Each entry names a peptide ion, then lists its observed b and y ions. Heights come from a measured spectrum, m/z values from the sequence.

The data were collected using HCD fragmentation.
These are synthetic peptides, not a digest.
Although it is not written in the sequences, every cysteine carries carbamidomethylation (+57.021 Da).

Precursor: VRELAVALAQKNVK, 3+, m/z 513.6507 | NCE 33
-----
147.113=16 [y1]
193.113=1 [b3++]
244.663=1 [y4++]
246.181=5 [y2]
249.655=1 [b4++]
256.177=2 [b2]
285.174=5 [b5++]
308.692=3 [y5++]
334.708=8 [b6++]
344.211=25 [y6++]
360.224=22 [y3]
370.227=12 [b7++]
385.219=4 [b3]
400.753=24 [y7++]
426.769=3 [b8++]
436.272=15 [y8++]
462.287=1 [b9++]
485.806=3 [y9++]
488.319=25 [y4]
498.303=13 [b4]
521.324=1 [y10++]
526.317=1 [b10++]
569.341=100 [b5]
577.866=1 [y11++]
590.364=1 [b11++]
616.378=26 [y5]
642.388=2 [y12++]
647.385=13 [b12++]
668.409=73 [b6]
687.415=74 [y6]
696.920=5 [b13++]
739.446=97 [b7]
800.499=25 [y7]
852.530=15 [b8]
871.536=18 [y8]
923.567=6 [b9]
970.604=1 [y9]
1041.641=1 [y10]
1051.626=4 [b10]
1179.721=1 [b11]
-----

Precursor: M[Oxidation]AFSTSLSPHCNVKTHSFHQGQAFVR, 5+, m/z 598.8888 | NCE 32
-----
175.119=54 [y1]
219.080=47 [b2]
274.187=9 [y2]
366.148=25 [b3]
403.219=5 [y7++]
421.256=19 [y3]
438.555=6 [y11+++]
471.749=18 [y8++]
472.237=17 [y12+++]
492.293=29 [y4]
545.283=6 [y9++]
588.799=19 [y10++]
620.352=15 [y5]
639.316=30 [y16+++]
657.329=31 [y11++]
677.373=56 [y6]
685.003=60 [y17+++]
707.852=24 [y12++]
717.354=100 [y18+++]
729.335=11 [b19+++]
746.364=44 [y19+++]
771.900=15 [y13++]
784.059=15 [y20+++]
805.432=42 [y7]
813.070=19 [y21+++]
846.752=14 [y22+++]
875.763=13 [y23+++]
878.456=15 [y15++]
942.490=12 [y8]
958.471=25 [y16++]
1075.527=18 [y18++]
-----

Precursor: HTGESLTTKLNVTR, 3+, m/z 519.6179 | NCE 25
-----
175.119=6 [y1]
239.114=19 [b2]
276.167=5 [y2]
363.674=5 [b7++]
365.732=6 [y6++]
416.256=10 [y7++]
466.780=4 [y8++]
489.278=22 [y4]
512.210=4 [b5]
534.788=12 [b10++]
566.838=16 [y10++]
602.362=43 [y5]
625.294=12 [b6]
659.870=75 [y12++]
710.394=100 [y13++]
726.342=6 [b7]
730.457=5 [y6]
827.389=6 [b8]
831.505=5 [y7]
932.552=5 [y8]
955.484=4 [b9]
-----

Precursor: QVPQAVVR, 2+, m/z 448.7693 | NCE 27
-----
175.119=4 [y1]
228.134=12 [b2]
274.187=2 [y2]
325.187=1 [b3]
335.206=66 [y6++]
373.256=2 [y3]
384.740=1 [y7++]
444.293=10 [y4]
572.352=8 [y5]
669.404=100 [y6]
768.473=1 [y7]
-----

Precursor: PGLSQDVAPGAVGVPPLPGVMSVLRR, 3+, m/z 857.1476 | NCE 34
-----
155.081=49 [b2]
175.119=26 [y1]
268.166=28 [b3]
355.198=12 [b4]
483.256=11 [b5]
507.797=23 [y9++]
598.283=34 [b6]
612.866=8 [y11++]
661.392=88 [y12++]
697.352=9 [b7]
710.927=2 [y13++]
739.437=9 [y14++]
761.445=3 [y6]
768.389=20 [b8]
788.971=8 [y15++]
824.490=4 [y16++]
853.001=7 [y17++]
901.527=100 [y18++]
922.463=3 [b10]
937.046=46 [y19++]
986.580=32 [y20++]
993.500=6 [b11]
1014.588=13 [y9]
1044.093=19 [y21++]
1092.568=3 [b12]
1108.123=9 [y22++]
1149.590=7 [b13]
1151.639=25 [y23++]
1224.724=7 [y11]
1236.691=8 [y25++]
1248.658=4 [b14]
1321.777=24 [y12]
-----

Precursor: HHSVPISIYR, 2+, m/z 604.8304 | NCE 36
-----
175.119=16 [y1]
275.125=58 [b2]
338.182=3 [y2]
362.157=3 [b3]
451.266=2 [y3]
461.226=3 [b4]
536.301=9 [y9++]
538.298=5 [y4]
651.382=2 [y5]
748.435=66 [y6]
847.504=26 [y7]
934.536=100 [y8]
1071.595=19 [y9]
-----

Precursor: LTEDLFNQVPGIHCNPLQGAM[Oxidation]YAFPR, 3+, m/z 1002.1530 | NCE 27
-----
175.119=1 [y1]
215.139=6 [b2]
272.172=6 [y2]
327.174=1 [y5++]
344.182=1 [b3]
419.240=3 [y3]
459.209=14 [b4]
490.277=2 [y4]
528.750=1 [y9++]
572.293=7 [b5]
633.819=3 [y11++]
653.341=2 [y5]
719.361=4 [b6]
800.376=2 [y6]
833.404=2 [b7]
839.385=8 [y14++]
869.914=1 [b15++]
871.413=1 [y7]
895.927=1 [y15++]
924.438=3 [y16++]
928.435=11 [y8]
961.463=6 [b8]
972.964=100 [y17++]
974.983=1 [b17++]
1022.498=19 [y18++]
1039.012=1 [b18++]
1056.493=7 [y9]
1060.531=8 [b9]
1067.523=1 [b19++]
1086.527=5 [y19++]
1103.042=1 [b20++]
1143.549=20 [y20++]
1157.584=1 [b10]
1169.577=1 [y10]
1176.559=1 [b21++]
1217.083=18 [y21++]
1266.630=6 [y11]
1273.625=4 [y22++]
1331.139=3 [y23++]
1380.673=2 [y12]
1395.660=2 [y24++]
1540.703=2 [y13]
1677.762=1 [y14]
1738.822=1 [b15]
1944.921=2 [y17]
-----

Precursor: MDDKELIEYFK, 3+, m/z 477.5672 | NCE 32
-----
147.113=71 [y1]
247.075=9 [b2]
294.181=100 [y2]
362.102=4 [b3]
366.665=4 [b6++]
457.245=57 [y3]
490.197=11 [b4]
535.300=15 [y8++]
586.287=81 [y4]
592.814=17 [y9++]
619.239=32 [b5]
650.327=39 [y10++]
699.371=44 [y5]
732.323=48 [b6]
812.455=28 [y6]
845.407=6 [b7]
941.498=30 [y7]
1069.593=4 [y8]
-----

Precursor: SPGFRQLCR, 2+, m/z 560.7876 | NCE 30
-----
175.119=100 [y1]
185.092=42 [b2]
242.114=7 [b3]
468.745=17 [y7++]
517.272=16 [y8++]
545.283=10 [b5]
576.292=28 [y4]
786.426=15 [b7]
946.456=54 [b8]
-----

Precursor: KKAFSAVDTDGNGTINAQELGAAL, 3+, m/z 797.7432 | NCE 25
-----
129.102=20 [b2++]
132.102=46 [y1]
203.139=82 [y2]
274.176=8 [y3]
331.198=5 [y4]
444.282=7 [y5]
532.275=6 [b10++]
617.807=5 [b12++]
696.841=9 [b14++]
732.440=6 [b7]
753.383=10 [b15++]
810.405=16 [b16++]
845.923=19 [b17++]
847.467=6 [b8]
909.953=44 [b18++]
974.474=100 [b19++]
1031.016=34 [b20++]
1059.527=73 [b21++]
1095.045=83 [b22++]
1130.564=30 [b23++]
-----

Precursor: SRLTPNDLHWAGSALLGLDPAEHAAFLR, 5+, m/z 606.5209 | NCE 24
-----
175.119=1 [y1]
244.140=1 [b2]
288.203=1 [y2]
337.851=2 [y9+++]
357.706=1 [y6++]
376.193=1 [y10+++]
413.888=1 [y11+++]
422.227=1 [y7++]
432.895=2 [y12+++]
435.271=1 [y3]
457.746=2 [y8++]
458.272=1 [b4]
470.589=17 [y13+++]
502.920=2 [b14+++]
506.272=43 [y9++]
508.284=2 [y14+++]
517.773=2 [b9++]
540.615=2 [b15+++]
563.786=26 [y10++]
577.346=2 [y5]
597.316=5 [b17+++]
610.812=2 [b10++]
620.328=14 [y11++]
646.331=3 [b11++]
648.838=100 [y12++]
674.841=3 [b12++]
705.380=30 [y13++]
711.373=1 [y20+++]
714.405=3 [y6]
718.357=9 [b13++]
753.876=42 [b14++]
761.922=2 [y14++]
772.397=1 [b22+++]
784.395=2 [b7]
787.410=1 [y22+++]
797.441=3 [y15++]
810.418=49 [b15++]
825.424=2 [y23+++]
843.447=2 [y7]
866.960=3 [b16++]
895.471=5 [b17++]
1011.537=2 [y9]
-----

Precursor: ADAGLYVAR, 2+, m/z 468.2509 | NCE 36
-----
175.119=30 [y1]
187.071=47 [b2]
246.156=14 [y2]
254.648=1 [y4++]
258.108=5 [b3]
315.130=8 [b4]
345.224=30 [y3]
428.214=1 [b5]
508.288=100 [y4]
621.372=23 [y5]
678.393=66 [y6]
749.430=47 [y7]
864.457=10 [y8]
-----

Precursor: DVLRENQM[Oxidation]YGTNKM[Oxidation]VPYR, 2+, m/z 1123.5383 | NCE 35
-----
175.119=87 [y1]
215.103=18 [b2]
328.187=16 [b3]
435.235=100 [y3]
484.288=26 [b4]
534.303=33 [y4]
613.330=23 [b5]
681.339=8 [y5]
727.373=13 [b6]
855.432=12 [b7]
923.477=15 [y7]
1024.524=25 [y8]
1066.025=34 [y17++]
1081.546=13 [y9]
-----